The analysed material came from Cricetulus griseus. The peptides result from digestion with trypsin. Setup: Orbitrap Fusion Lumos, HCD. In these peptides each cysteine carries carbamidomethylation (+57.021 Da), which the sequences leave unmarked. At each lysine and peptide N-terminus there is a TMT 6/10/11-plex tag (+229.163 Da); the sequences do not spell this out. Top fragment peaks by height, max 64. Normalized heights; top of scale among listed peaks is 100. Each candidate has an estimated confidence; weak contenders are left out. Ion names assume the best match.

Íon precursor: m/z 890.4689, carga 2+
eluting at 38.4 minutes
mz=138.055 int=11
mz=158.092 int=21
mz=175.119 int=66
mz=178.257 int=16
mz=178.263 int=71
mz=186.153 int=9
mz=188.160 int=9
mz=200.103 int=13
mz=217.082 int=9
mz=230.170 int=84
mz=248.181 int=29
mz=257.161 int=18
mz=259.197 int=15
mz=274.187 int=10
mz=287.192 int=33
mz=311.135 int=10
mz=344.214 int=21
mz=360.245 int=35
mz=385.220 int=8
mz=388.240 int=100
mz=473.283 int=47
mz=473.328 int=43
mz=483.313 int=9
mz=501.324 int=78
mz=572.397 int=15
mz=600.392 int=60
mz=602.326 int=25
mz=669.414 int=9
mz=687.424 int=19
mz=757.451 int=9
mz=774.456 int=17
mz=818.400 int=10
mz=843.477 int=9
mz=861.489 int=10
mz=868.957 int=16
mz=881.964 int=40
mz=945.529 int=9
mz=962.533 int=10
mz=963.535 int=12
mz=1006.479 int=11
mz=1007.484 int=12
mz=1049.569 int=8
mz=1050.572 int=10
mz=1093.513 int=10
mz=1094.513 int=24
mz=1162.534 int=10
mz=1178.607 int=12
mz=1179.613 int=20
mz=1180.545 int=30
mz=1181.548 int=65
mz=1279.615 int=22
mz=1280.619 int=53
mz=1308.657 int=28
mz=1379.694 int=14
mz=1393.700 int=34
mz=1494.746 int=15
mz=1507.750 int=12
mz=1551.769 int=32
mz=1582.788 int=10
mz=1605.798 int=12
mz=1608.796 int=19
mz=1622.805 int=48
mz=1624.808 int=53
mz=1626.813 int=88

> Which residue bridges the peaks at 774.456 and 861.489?
Spacing 87.033 -> serine (S), residue mass 87.032.

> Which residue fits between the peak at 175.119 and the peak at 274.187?
The interval measures 99.068 and matches valine (V), residue mass 99.068.

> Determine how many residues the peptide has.
A total of 15 residues.

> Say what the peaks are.
y1-NH3 = 158.092 | y1 = 175.119 | internal-AQ = 200.103 | internal-SE = 217.082 | tag ion = 230.170 | y2-NH3 = 257.161 | a1 = 259.197 | y2 = 274.187 | b1 = 287.192 | a2 = 360.245 | y3-NH3 = 385.220 | b2 = 388.240 | y4 = 473.283 | a3 = 473.328 | b3-H2O = 483.313 | b3 = 501.324 | a4 = 572.397 | b4 = 600.392 | y5 = 602.326 | b5-H2O = 669.414 | b5 = 687.424 | b6 = 774.456 | y7 = 818.400 | b7-H2O = 843.477 | b7 = 861.489 | b8 = 962.533 | y9 = 1006.479 | y9 isotope = 1007.484 | b9 = 1049.569 | b9 isotope = 1050.572 | y10 = 1093.513 | y11-H2O = 1162.534 | b10 = 1178.607 | y11 = 1180.545 | y12 = 1279.615

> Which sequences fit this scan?
GTIVSSSTSEEAQVR (almost certain, 99%)